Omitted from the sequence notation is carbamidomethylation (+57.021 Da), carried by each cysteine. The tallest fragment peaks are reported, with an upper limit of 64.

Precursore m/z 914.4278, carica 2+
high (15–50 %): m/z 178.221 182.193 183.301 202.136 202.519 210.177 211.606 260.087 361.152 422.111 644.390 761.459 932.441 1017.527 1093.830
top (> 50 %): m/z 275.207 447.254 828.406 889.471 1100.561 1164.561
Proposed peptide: GDSFGSIM(+15.99)QSQNIGDKK 0.90
PTMs: oxidation on M8
Calculated mass: 1826.8469 Da
Intensity explained: 54%
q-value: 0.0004
From protein: Peptidase subfamily M23B-like protein (Fjoh_0732, A5FM09)
Location: 55-71
Observed mass: 1826.841 Da
Order not shown by the fragments: G1-D2, F4-I7, S10-I13, G14-D15
Marked peaks:
y8 889.471
y10-CH4SO 1100.561
y4 447.254
y10 1164.561
y15(2+) 828.406
y2 275.207
b3 260.087
y9 1017.527

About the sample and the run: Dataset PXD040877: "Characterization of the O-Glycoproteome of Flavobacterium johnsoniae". The sample originates from Flavobacterium johnsoniae UW101. The study characterises the O-glycoproteome of the gliding Bacteroidota bacterium Flavobacterium johnsoniae, identifying glycosylation sites and the major glycan structure. Cells were fractionated into membrane (cell envelope), soluble and culture fluid fractions. Each fraction was separated by SDS-PAGE into 12 bands and analysed. The sample: strain: UW101; extract: SDS-PAGE gel bands, trypsin digest. Protease for the digest: trypsin. Acquired on Orbitrap Fusion Lumos.